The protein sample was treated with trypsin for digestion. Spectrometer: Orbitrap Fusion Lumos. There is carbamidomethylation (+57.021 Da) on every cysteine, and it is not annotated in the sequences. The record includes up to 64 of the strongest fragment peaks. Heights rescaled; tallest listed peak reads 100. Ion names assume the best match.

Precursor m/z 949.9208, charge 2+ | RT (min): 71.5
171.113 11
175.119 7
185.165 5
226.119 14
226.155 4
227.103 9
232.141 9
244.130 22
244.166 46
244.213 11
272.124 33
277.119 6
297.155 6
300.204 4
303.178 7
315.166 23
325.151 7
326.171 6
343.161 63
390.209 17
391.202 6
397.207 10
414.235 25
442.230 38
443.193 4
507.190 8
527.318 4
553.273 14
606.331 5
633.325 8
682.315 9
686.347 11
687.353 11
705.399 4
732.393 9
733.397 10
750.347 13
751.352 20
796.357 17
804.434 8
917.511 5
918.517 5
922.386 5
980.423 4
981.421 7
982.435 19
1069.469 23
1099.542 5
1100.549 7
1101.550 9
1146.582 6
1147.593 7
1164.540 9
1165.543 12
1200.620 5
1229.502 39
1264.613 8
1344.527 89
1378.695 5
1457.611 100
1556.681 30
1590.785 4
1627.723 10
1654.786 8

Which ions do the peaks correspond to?
internal VA at 171.11, y_1+ at 175.12, y_2+ at 232.14, a_3+ at 244.13, b_3+ at 272.12, y_3+ at 303.18, a_4+ at 315.17, b_4-H2O+ at 325.15, b_4+ at 343.16, y_4+ at 390.21, a_5+ at 414.24, b_5+ at 442.23, y_5+ at 553.27, y_6+ at 682.32, y_7+ at 796.36, y_8+ at 982.44, y_9+ at 1069.47, y_10+ at 1229.50, y_11+ at 1344.53, y_12+ at 1457.61, y_13+ at 1556.68, y_14+ at 1627.72

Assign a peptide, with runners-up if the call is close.
N[Deamidated]GVAVIDCSWNEYSAGR 98%

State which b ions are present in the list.
b3, b4 and b5.

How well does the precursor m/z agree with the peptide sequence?
Calculated m/z 949.9205 implies an error of +0.3 ppm.

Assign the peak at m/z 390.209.
It is y_4+ at m/z 390.209: the last 4 residues (SAGR), charge 1+.